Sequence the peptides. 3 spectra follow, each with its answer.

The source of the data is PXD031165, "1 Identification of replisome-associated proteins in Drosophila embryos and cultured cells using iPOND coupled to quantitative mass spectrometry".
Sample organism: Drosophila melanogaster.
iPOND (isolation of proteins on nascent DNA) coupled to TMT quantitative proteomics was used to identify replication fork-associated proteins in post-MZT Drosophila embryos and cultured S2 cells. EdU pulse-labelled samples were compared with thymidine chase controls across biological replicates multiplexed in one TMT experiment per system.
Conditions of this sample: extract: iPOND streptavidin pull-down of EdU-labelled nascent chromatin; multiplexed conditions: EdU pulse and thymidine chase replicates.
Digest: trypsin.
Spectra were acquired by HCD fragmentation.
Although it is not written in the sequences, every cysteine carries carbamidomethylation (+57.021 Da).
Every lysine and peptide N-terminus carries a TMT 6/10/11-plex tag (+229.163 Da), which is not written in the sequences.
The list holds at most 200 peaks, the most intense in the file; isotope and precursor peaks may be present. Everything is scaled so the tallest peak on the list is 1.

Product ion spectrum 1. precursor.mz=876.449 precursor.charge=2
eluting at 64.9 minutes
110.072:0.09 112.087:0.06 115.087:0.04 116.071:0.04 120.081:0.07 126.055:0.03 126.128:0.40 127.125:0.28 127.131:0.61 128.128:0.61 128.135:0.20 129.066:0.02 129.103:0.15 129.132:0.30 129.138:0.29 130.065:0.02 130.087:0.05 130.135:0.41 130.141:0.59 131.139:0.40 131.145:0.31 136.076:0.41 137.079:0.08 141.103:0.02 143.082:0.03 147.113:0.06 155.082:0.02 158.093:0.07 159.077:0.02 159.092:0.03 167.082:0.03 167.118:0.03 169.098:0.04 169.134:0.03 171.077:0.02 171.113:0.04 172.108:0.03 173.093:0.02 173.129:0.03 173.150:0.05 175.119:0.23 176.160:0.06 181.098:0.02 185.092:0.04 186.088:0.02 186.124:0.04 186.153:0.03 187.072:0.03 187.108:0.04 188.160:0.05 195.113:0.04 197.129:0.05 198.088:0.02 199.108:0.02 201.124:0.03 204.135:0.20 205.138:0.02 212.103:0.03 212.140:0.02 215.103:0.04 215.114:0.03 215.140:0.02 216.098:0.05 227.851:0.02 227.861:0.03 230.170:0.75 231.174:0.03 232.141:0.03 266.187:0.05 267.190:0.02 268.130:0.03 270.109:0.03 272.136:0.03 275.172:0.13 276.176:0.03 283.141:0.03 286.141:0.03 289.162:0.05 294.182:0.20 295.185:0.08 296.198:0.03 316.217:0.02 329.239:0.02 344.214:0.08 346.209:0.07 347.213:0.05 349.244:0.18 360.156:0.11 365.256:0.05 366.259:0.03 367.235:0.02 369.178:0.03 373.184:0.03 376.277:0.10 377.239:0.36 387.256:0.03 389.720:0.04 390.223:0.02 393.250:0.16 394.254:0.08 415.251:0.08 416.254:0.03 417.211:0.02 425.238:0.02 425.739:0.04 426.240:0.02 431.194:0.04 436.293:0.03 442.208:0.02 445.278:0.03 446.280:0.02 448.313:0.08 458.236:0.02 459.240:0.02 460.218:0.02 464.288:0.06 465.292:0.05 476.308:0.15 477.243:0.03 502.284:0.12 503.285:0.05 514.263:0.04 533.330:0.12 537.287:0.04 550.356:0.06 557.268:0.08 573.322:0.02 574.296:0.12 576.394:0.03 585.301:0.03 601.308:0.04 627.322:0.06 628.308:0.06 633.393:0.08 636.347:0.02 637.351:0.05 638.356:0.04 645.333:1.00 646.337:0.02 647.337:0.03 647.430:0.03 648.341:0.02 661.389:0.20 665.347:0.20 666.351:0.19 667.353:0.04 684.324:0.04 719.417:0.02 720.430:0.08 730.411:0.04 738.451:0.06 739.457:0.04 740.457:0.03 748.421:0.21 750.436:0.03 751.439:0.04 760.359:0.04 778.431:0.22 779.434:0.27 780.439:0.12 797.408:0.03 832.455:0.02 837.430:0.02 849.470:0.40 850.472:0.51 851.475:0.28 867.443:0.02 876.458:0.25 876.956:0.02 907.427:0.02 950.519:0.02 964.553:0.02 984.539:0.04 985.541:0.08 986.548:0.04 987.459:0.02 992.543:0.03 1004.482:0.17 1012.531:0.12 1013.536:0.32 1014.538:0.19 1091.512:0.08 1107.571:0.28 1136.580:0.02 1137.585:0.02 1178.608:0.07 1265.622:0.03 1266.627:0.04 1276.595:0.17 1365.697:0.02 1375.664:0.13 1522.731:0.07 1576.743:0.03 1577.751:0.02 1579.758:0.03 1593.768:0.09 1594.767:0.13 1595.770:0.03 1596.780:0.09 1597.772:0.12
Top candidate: FVGQSPFDAPSTGGR (prob. 99%)
Calculated mass: 1750.8841 Da; Intensity explained: 52%; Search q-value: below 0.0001
Fragment ions:
- immonium R-NH3, 112.09
- immonium F, 120.08
- reporter ion, 126.13
- reporter ion, 127.13
- reporter ion, 127.13
- reporter ion, 128.13
- reporter ion, 128.14
- reporter ion, 129.13
- reporter ion, 129.14
- reporter ion, 130.14
- reporter ion, 130.14
- reporter ion, 131.14
- reporter ion, 131.15
- y1-NH3, 158.09
- y1, 175.12
- TGG-H2O internal, 198.09
- y2-NH3, 215.11
- TGG internal, 216.10
- tag ion, 230.17
- tag ion iso1, 231.17
- y2, 232.14
- PST-H2O internal, 268.13
- y3-NH3, 272.14
- PST internal, 286.14
- y3, 289.16
- a1, 349.24
- PFD internal, 360.16
- y4-NH3, 373.18
- b1, 377.24
- PFDA internal, 431.19
- a2, 448.31
- y5-NH3, 460.22
- b2, 476.31
- y5, 477.24
- b3, 533.33
- y6-NH3, 557.27
- y6, 574.30
- y7-H2O, 627.32
- y7-NH3, 628.31
- a4, 633.39
- y7, 645.33
- y7 iso1, 646.34
- b4, 661.39
- a5, 720.43
- b5-H2O, 730.41
- b5, 748.42
- y8, 760.36
- precursor-H2O++, 867.44
- y9, 907.43
- a7, 964.55
- y10-NH3, 987.46
- b7, 992.54
- y10, 1004.48
- y11, 1091.51
- b8, 1107.57
- b9, 1178.61
- y13, 1276.60
- y14, 1375.66

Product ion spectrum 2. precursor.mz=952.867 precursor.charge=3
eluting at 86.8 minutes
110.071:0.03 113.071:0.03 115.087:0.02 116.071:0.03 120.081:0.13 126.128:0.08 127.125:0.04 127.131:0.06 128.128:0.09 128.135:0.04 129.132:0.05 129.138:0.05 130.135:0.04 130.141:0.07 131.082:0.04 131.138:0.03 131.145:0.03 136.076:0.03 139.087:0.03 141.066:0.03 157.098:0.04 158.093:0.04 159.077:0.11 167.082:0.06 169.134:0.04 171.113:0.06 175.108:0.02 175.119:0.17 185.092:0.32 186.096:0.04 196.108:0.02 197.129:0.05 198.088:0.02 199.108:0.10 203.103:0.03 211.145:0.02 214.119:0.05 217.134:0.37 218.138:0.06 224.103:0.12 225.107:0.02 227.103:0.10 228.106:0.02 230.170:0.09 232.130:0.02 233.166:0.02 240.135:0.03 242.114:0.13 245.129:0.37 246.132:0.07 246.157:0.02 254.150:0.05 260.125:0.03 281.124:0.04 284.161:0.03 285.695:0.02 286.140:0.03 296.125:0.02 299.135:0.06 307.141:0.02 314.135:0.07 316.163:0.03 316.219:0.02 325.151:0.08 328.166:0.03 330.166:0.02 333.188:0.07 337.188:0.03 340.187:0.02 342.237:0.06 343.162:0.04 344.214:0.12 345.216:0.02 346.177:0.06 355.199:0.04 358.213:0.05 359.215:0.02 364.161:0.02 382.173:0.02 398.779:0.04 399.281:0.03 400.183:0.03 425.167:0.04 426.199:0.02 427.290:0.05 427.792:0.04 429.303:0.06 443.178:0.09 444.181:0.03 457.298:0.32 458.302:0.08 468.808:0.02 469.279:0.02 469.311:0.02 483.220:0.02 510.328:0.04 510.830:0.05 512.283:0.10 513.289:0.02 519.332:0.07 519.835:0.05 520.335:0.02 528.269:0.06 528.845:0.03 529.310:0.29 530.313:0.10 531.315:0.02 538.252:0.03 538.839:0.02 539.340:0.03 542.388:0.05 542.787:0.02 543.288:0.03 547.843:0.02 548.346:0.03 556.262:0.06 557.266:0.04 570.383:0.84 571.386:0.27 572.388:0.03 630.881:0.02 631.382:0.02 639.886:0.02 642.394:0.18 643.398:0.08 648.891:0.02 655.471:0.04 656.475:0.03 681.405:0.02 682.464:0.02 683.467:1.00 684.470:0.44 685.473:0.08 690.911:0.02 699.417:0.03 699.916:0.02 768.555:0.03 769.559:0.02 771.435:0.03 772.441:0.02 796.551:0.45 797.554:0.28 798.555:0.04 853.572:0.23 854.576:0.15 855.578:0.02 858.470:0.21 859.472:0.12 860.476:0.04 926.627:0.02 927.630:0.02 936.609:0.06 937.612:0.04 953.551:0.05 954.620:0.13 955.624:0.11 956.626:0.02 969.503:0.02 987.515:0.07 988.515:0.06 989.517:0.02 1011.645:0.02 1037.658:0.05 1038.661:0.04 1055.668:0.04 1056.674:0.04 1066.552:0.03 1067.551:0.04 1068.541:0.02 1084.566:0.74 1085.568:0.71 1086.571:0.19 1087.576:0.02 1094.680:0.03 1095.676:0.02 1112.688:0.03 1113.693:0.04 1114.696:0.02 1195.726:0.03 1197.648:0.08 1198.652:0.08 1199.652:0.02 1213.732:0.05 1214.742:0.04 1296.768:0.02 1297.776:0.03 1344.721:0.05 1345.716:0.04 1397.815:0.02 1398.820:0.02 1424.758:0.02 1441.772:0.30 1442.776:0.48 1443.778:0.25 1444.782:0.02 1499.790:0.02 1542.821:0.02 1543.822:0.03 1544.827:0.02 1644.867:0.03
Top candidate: NLLIIGTTGTTTPFLPESELPVSAR (prob. 99%)
Calculated mass: 2855.5847 Da; Intensity explained: 85%; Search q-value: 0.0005
Fragment ions:
- immonium F, 120.08
- reporter ion, 126.13
- reporter ion, 127.13
- reporter ion, 127.13
- reporter ion, 128.13
- reporter ion, 128.14
- reporter ion, 129.13
- reporter ion, 129.14
- reporter ion, 130.14
- reporter ion, 130.14
- GT-CO internal, 131.08
- reporter ion, 131.14
- reporter ion, 131.15
- GT-H2O internal, 141.07
- y1-NH3, 158.09
- GT internal, 159.08
- PV-CO internal, 169.13
- IG internal, 171.11
- TT-CO internal, 175.11
- y1, 175.12
- TT-H2O internal, 185.09
- TT-H2O internal iso1, 186.10
- PV internal, 197.13
- TP internal, 199.11
- TT internal, 203.10
- LP internal, 211.15
- PF-CO internal, 217.13
- PF-CO internal iso1, 218.14
- PE internal, 227.10
- PE internal iso1, 228.11
- tag ion, 230.17
- GTT-H2O internal, 242.11
- PF internal, 245.13
- PF internal iso1, 246.13
- y2, 246.16
- GTT internal, 260.13
- PVS internal, 284.16
- PES-H2O internal, 296.13
- PES internal, 314.14
- y3-NH3, 316.16
- a1, 316.22
- TPF-H2O internal, 328.17
- SEL internal, 330.17
- y3, 333.19
- LPE internal, 340.19
- b1, 344.21
- b1 iso1, 345.22
- TPF internal, 346.18
- PVSA internal, 355.20
- PFL internal, 358.21
- PFL internal iso1, 359.22
- a2, 429.30
- PESE internal, 443.18
- PESE internal iso1, 444.18
- b2, 457.30
- b2 iso1, 458.30
- y5-NH3, 512.28
- y5-NH3 iso1, 513.29
- y5, 529.31
- y5 iso1, 530.31
- y5 iso2, 531.32
- a3, 542.39
- y10++, 542.79
- y10++ iso1, 543.29
- PESEL internal, 556.26
- PESEL internal iso1, 557.27
- b3, 570.38
- b3 iso1, 571.39
- b3 iso2, 572.39
- y6, 642.39
- y6 iso1, 643.40
- a4, 655.47
- a4 iso1, 656.48
- b4, 683.47
- b4 iso1, 684.47
- b4 iso2, 685.47
- a5, 768.56
- a5 iso1, 769.56
- y7, 771.44
- y7 iso1, 772.44
- b5, 796.55
- b5 iso1, 797.55
- b5 iso2, 798.56
- b6, 853.57
- b6 iso1, 854.58
- b6 iso2, 855.58
- y8, 858.47
- y8 iso1, 859.47
- y8 iso2, 860.48
- a7, 926.63
- a7 iso1, 927.63
- b7-H2O, 936.61
- b7-H2O iso1, 937.61
- b7, 954.62
- b7 iso1, 955.62
- b7 iso2, 956.63
- y9-H2O, 969.50
- y9, 987.52
- y9 iso1, 988.52
- y9 iso2, 989.52
- b8-H2O, 1037.66
- b8-H2O iso1, 1038.66
- b8, 1055.67
- b8 iso1, 1056.67
- y10-H2O, 1066.55
- y10, 1084.57
- y10 iso1, 1085.57
- y10 iso2, 1086.57
- y10 iso3, 1087.58
- b9-H2O, 1094.68
- b9-H2O iso1, 1095.68
- b9, 1112.69
- b10-H2O, 1195.73
- y11, 1197.65
- y11 iso1, 1198.65
- y11 iso2, 1199.65
- b10, 1213.73
- b10 iso1, 1214.74
- b11-H2O, 1296.77
- b11-H2O iso1, 1297.78
- y12, 1344.72
- y12 iso1, 1345.72
- b12-H2O, 1397.82
- b12-H2O iso1, 1398.82
- y13, 1441.77
- y13 iso1, 1442.78
- y13 iso2, 1443.78
- y13 iso3, 1444.78
- y14, 1542.82

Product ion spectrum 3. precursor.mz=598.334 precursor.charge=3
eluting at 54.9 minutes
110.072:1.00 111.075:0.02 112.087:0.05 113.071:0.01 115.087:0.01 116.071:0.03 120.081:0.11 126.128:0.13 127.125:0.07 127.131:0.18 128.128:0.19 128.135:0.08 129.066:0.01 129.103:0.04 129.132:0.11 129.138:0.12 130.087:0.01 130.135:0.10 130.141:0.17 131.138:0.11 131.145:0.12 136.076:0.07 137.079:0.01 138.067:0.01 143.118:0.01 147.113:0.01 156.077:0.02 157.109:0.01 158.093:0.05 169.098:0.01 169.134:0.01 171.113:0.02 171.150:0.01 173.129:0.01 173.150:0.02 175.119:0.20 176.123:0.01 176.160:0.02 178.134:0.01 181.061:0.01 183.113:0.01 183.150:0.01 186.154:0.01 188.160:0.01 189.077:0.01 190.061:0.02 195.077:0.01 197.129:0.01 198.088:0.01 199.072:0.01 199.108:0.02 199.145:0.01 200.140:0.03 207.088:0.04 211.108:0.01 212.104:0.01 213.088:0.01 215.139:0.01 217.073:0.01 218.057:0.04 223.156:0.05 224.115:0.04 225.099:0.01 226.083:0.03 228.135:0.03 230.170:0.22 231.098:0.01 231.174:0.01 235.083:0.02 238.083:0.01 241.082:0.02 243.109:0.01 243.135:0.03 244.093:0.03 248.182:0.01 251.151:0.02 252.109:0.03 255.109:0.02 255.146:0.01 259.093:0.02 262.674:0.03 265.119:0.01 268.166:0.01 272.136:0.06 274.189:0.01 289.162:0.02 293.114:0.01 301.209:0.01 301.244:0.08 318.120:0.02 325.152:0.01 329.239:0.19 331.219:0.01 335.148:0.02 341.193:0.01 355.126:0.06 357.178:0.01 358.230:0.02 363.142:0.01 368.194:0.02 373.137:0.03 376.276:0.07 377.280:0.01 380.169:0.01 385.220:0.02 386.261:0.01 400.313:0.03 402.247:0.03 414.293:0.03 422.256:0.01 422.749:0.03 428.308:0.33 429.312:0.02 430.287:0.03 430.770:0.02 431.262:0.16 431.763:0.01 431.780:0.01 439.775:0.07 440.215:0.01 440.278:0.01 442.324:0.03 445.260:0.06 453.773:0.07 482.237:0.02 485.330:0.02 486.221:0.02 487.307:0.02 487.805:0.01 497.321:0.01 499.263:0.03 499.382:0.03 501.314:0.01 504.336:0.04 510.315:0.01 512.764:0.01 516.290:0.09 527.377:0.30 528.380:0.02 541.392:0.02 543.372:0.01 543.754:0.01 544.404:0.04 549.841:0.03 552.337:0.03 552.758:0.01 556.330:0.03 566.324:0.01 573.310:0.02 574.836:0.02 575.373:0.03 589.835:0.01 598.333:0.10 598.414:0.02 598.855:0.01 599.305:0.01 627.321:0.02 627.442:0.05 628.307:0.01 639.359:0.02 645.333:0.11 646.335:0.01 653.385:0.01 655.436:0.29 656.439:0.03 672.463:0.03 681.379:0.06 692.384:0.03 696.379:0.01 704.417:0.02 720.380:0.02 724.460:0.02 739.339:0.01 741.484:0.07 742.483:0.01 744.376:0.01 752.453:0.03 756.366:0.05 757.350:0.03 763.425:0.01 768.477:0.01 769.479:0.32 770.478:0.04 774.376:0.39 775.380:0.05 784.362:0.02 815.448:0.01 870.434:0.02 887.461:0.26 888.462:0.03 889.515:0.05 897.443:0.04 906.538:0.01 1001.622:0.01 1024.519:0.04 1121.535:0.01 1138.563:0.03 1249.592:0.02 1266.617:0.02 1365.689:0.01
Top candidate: VVVQNHIEENLNR (prob. 99%)
Calculated mass: 1791.9794 Da; Intensity explained: 76%; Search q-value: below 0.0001
Fragment ions:
- immonium H, 110.07
- immonium H iso1, 111.08
- immonium R-NH3, 112.09
- reporter ion, 126.13
- reporter ion, 127.13
- reporter ion, 127.13
- reporter ion, 128.13
- reporter ion, 128.14
- reporter ion, 129.13
- reporter ion, 129.14
- reporter ion, 130.14
- reporter ion, 130.14
- reporter ion, 131.14
- reporter ion, 131.15
- y1-H2O, 157.11
- y1-NH3, 158.09
- VV-CO internal, 171.15
- y1, 175.12
- y1 iso1, 176.12
- VV internal, 199.15
- VQ-CO internal, 200.14
- IE-CO internal, 215.14
- HI-CO internal, 223.16
- NH-CO internal, 224.12
- EN-H2O internal, 226.08
- VQ internal, 228.14
- tag ion, 230.17
- EE-CO internal, 231.10
- tag ion iso1, 231.17
- EE-H2O internal, 241.08
- QN internal, 243.11
- IE internal, 243.14
- EN internal, 244.09
- HI internal, 251.15
- NH internal, 252.11
- EE internal, 259.09
- y2-NH3, 272.14
- y2, 289.16
- a1, 301.24
- b1, 329.24
- EEN-H2O internal, 355.13
- ENL internal, 357.18
- EEN internal, 373.14
- QNH internal, 380.17
- y3-NH3, 385.22
- a2, 400.31
- y3, 402.25
- b2, 428.31
- b2 iso1, 429.31
- b6-NH3++, 445.26
- b6++, 453.77
- IEEN internal, 486.22
- y4-NH3, 499.26
- a3, 499.38
- b7-H2O++, 501.31
- b7++, 510.32
- y8++, 512.76
- y4, 516.29
- b3, 527.38
- b3 iso1, 528.38
- b8-NH3++, 566.32
- b8++, 574.84
- precursor+++, 598.33
- y5-H2O, 627.32
- a4, 627.44
- y5-NH3, 628.31
- b9++, 639.36
- y5, 645.33
- y5 iso1, 646.34
- b4, 655.44
- b4 iso1, 656.44
- b10++, 696.38
- a5, 741.48
- a5 iso1, 742.48
- b5-NH3, 752.45
- y6-H2O, 756.37
- y6-NH3, 757.35
- b5, 769.48
- b5 iso1, 770.48
- y6, 774.38
- y6 iso1, 775.38
- y7-NH3, 870.43
- y7, 887.46
- y7 iso1, 888.46
- b6-NH3, 889.52
- b6, 906.54
- y8, 1024.52
- y9-NH3, 1121.54
- y9, 1138.56
- y10-NH3, 1249.59
- y10, 1266.62
- y11, 1365.69